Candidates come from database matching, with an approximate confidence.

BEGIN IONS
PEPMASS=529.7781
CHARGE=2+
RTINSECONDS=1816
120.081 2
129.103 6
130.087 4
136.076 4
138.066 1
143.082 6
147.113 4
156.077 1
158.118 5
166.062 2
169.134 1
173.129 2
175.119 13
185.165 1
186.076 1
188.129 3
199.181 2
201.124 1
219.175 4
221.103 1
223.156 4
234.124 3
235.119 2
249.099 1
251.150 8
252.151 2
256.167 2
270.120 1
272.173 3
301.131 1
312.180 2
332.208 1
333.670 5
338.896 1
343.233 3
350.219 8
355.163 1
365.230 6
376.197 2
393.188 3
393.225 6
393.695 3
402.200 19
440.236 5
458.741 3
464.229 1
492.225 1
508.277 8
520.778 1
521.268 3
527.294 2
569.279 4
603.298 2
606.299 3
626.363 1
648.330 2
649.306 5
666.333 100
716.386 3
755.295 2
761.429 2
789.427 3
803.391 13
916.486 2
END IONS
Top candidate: (carb)-VLHPEQHR
Confidence: 99%
Close rivals: none
Modifications: carbamylation on the N-terminus
Elemental formula: C45H71N17O13
Identified fragments: 143.08 is b1, 175.12 is y1, 223.16 is LH-CO internal, 235.12 is HP internal, 251.15 is LH internal, 256.17 is b2, 312.18 is y2, 333.67 is y5(2+), 355.16 is PEQ internal, 365.23 is a3, 393.23 is b3, 402.20 is y6(2+), 440.24 is y3, 458.74 is y7(2+), 492.23 is HPEQ internal, 520.78 is precursor-H2O(2+), 521.27 is precursor-NH3(2+), 569.28 is y4, 649.31 is y5-NH3, 666.33 is y5, 803.39 is y6

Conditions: Sample: Homo sapiens. Recorded for this sample: run type: fraction series; strain: HEK293; material: cells; dose: 250 µg peptide; fraction: 06. The digestion used trypsin. Ions fragmented via HCD.